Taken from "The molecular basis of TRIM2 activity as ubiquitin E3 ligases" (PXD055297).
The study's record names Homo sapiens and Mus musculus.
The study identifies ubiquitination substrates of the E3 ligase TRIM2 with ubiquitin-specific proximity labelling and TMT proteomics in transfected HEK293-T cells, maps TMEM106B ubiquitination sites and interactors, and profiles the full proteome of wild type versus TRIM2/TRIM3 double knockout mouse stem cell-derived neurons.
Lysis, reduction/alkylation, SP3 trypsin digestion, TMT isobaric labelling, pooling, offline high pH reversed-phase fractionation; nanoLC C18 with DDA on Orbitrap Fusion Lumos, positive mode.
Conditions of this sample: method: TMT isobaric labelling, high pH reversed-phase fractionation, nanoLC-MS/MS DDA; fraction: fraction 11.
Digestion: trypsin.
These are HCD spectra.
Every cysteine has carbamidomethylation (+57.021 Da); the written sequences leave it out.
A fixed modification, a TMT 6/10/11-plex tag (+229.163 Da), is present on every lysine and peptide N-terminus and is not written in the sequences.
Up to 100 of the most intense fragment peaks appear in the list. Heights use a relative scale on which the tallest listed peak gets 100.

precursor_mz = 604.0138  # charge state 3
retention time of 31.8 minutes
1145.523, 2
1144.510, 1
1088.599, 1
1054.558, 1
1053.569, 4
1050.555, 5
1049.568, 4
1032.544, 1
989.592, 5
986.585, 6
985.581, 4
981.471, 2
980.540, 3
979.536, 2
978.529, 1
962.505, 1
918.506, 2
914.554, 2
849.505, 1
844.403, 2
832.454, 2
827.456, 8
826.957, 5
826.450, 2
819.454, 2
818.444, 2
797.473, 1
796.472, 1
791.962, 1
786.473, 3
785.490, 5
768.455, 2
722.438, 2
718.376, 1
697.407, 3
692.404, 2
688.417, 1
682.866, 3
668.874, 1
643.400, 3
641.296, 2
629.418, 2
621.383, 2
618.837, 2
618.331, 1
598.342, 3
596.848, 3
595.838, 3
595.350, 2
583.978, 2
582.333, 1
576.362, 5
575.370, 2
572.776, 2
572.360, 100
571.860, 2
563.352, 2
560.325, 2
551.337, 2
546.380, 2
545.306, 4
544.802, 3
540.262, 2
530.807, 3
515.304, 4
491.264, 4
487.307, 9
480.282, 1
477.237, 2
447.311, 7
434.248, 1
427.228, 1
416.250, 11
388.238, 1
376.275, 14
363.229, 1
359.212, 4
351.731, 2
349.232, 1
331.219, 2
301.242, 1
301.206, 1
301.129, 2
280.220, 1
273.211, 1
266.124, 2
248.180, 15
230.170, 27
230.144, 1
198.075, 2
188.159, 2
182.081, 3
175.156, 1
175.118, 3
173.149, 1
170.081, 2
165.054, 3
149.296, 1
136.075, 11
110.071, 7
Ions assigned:
- 376.28: y1 +K
- 447.31: y2 +A
- 575.37: y3 +Q
- 722.44: y4 +F
- 979.54: y6 +QE
- 416.25: b3^2 +KED
- 480.28: b4^2 +Q
- 1088.60: b5 +E
- 544.80: b5^2
- 618.33: b6^2 +F
- 962.51: y6-17
- 598.34: parent-17^3
- 230.17: whole tag
- 545.31: b5^2 iso1
- 618.84: b6^2 iso1
- 980.54: y6 iso1
ID: KEDQEFQAK, probability 90%
PTMs: only the fixed ones; Elemental formula: C72[13C]12H135N16[15N]3O24; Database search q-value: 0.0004; Organism: Mus musculus; Observed mass: 1809.020 Da